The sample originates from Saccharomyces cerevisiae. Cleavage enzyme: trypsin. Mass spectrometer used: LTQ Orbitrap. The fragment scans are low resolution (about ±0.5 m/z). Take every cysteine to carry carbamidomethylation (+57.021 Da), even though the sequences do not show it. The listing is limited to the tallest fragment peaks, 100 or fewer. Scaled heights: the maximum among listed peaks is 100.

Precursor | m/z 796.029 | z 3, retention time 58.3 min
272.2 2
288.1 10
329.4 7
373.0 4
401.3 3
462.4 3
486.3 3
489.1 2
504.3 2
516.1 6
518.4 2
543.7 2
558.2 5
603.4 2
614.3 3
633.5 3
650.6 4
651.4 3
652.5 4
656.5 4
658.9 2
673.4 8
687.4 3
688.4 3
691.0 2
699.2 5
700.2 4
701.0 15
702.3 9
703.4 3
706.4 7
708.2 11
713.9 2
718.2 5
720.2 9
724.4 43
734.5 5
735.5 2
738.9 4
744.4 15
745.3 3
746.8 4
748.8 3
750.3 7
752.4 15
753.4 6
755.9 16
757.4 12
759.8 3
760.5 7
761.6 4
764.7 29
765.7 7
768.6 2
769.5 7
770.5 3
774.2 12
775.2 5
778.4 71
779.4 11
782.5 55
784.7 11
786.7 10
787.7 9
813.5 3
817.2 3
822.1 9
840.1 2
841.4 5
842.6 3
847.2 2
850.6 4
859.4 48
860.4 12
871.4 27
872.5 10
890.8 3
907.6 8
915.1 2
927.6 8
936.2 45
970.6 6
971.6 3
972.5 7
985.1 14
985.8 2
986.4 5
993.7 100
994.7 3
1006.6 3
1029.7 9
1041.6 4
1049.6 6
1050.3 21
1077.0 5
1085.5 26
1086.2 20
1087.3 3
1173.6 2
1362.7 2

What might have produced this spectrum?
SEAIDGNGEIKGENIDADNDGPR
How sure: very high
Next best: nothing close

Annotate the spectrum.
y2 = 272.2; b3 = 288.1; b4 = 401.3; y6 = 673.4; b7 = 687.4; y13++ = 701.0; b14++ = 708.2; y21+++ = 724.4; y7 or b8 = 744.4; y14++ = 757.4; b15++ = 764.7; y15++ or b16++ = 822.1; y16++ = 850.6; y8 = 859.4; y8 isotope = 860.4; y17++ = 907.6; b18++ = 915.1; y18++ = 936.2; y9 = 972.5; b10 = 986.4; y19++ = 993.7; b20++ = 1029.7; y20++ = 1050.3; y21++ = 1085.5

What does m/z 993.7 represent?
m/z 993.7: y19++, the last 19 residues (DGNGEIKGENIDADNDGPR), charge 2+.

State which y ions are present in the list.
y2, y6, y8, y9, y13, y14, y16, y17, y18, y19, y20 and y21.

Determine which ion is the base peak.
m/z: 993.7 | Ion: y19++ | Description: the last 19 residues (DGNGEIKGENIDADNDGPR), charge 2+